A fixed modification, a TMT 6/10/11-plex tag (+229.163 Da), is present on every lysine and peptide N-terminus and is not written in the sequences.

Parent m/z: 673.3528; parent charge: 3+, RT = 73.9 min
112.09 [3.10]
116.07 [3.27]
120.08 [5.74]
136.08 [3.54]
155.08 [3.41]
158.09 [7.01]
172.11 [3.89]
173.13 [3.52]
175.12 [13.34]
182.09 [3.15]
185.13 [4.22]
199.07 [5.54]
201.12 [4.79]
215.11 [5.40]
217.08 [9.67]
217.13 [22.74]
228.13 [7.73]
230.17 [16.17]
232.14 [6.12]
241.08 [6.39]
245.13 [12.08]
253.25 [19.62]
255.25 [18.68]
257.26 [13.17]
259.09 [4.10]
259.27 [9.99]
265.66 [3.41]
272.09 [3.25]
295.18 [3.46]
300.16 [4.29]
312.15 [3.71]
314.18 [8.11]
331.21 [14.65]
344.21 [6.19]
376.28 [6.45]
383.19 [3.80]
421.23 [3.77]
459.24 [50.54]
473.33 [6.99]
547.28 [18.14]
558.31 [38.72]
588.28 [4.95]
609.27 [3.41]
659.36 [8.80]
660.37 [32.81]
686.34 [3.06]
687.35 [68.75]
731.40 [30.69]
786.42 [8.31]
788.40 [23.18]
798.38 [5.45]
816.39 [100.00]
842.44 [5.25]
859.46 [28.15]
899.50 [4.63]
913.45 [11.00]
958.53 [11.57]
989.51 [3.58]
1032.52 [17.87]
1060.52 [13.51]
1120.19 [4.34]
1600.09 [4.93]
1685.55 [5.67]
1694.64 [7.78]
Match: NDVEEPFVQALSEVGR (99%)
Monoisotopic mass: 2017.0319 Da | Explained intensity: 79% | Cleavages seen: 14 of 15 | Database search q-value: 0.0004 | Precursor neutral mass: 2017.037 Da
Peaks accounted for:
- imm(R-NH3), 112.09
- imm(F), 120.08
- y1-NH3, 158.09
- int. LS-CO, 173.13
- y1, 175.12
- int. AL, 185.13
- int. SE-H2O, 199.07
- int. LS, 201.12
- y2-NH3, 215.11
- int. SE, 217.08
- int. PF-CO, 217.13
- int. VQ, 228.13
- tag ion, 230.17
- y2, 232.14
- int. EE-H2O, 241.08
- int. PF, 245.13
- int. EE, 259.09
- y3-NH3, 314.18
- y3, 331.21
- b1, 344.21
- y8-H2O^2, 421.23
- b2, 459.24
- y5, 547.28
- b3, 558.31
- a4, 659.36
- y6, 660.37
- b4, 687.35
- y7, 731.40
- a5, 788.40
- b5-H2O, 798.38
- b5, 816.39
- y8-NH3, 842.44
- y8, 859.46
- b6, 913.45
- y9, 958.53
- a7, 1032.52
- b7, 1060.52

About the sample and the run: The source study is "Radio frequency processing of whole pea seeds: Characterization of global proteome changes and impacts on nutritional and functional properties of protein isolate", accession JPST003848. Source species: Lathyrus oleraceus subsp. oleraceus. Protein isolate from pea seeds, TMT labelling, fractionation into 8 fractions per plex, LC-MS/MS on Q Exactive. The sample: material: seed protein isolate. The peptides come from proteins digested with trypsin. The mass spectrometer used for acquisition was Q Exactive.